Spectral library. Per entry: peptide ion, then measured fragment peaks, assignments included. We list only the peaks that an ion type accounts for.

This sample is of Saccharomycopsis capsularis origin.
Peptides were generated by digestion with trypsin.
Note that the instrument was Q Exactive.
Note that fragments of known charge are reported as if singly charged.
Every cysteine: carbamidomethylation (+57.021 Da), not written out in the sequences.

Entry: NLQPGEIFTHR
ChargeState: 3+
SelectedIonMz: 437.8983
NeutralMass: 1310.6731
MZ: [101.071, 102.055, 110.071, 112.087, 120.081, 127.086, 155.081, 156.592, 158.092, 159.076, 175.118, 187.071, 200.138, 207.113, 211.107, 228.134, 239.113, 242.149, 284.123, 295.151, 312.177, 337.190, 339.166, 356.191, 397.205, 413.224, 542.277, 560.291, 673.375, 802.416, 841.430, 842.412, 859.437, 956.491, 1066.535]
I: [0.32, 0.09, 0.51, 0.05, 0.93, 0.20, 0.26, 0.04, 0.07, 0.05, 0.69, 0.29, 1.00, 0.07, 0.05, 0.22, 0.06, 0.05, 0.35, 0.11, 0.22, 0.04, 0.04, 0.15, 0.09, 0.50, 0.03, 0.89, 0.44, 0.18, 0.03, 0.04, 0.72, 0.52, 0.54]
annotation: ["immonium Q", "immonium E", "immonium H", "immonium R-NH3", "immonium F", "internal-PG-CO", "internal-PG", "y2++", "y1-NH3+", "internal-GE-CO", "y1+", "internal-GE", "a2+", "y3++", "b2-NH3+", "b2+", "internal-TH", "internal-LQ", "internal-PGE", "y2-NH3+", "y2+", "y5++", "b3-NH3+", "b3+", "internal-PGEI", "y3+", "y4-H2O+", "y4+", "y5+", "y6+", "y7-H2O+", "y7-NH3+", "y7+", "y8+", "y9-H2O+"]
Confidence: 0.99

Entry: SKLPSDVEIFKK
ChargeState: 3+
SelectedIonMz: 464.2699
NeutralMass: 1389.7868
MZ: [102.055, 120.081, 129.102, 130.086, 147.112, 157.097, 185.092, 198.124, 199.107, 201.123, 211.144, 215.138, 216.134, 229.119, 243.134, 257.197, 275.208, 276.170, 300.119, 311.207, 314.672, 323.701, 329.217, 399.186, 413.203, 420.213, 422.276, 528.228, 535.358, 588.334, 628.326, 646.389, 664.394, 727.385, 763.468, 965.521, 1062.583]
I: [0.07, 0.10, 1.00, 0.07, 0.13, 0.02, 0.04, 0.03, 0.02, 0.02, 0.01, 0.01, 0.14, 0.03, 0.03, 0.02, 0.08, 0.13, 0.12, 0.07, 0.01, 0.02, 0.16, 0.03, 0.03, 0.02, 0.10, 0.03, 0.09, 0.03, 0.10, 0.02, 0.09, 0.03, 0.04, 0.11, 0.23]
annotation: ["immonium E", "immonium F", "y1-H2O+", "y1-NH3+", "y1+", "internal-PS-CO", "internal-PS", "b2-H2O+", "b2-NH3+", "internal-VE-CO", "internal-LP", "internal-EI-CO", "b2+", "internal-VE", "internal-EI", "y2-H2O+", "y2+", "internal-FK", "internal-PSD", "b3-H2O+", "b6++", "y5-H2O++", "b3+", "internal-PSDV", "internal-LPSD", "b8-NH3++", "y3+", "internal-PSDVE", "y4+", "y10++", "b6+", "y5-H2O+", "y5+", "b7+", "y6+", "y8+", "y9+"]
Confidence: 0.99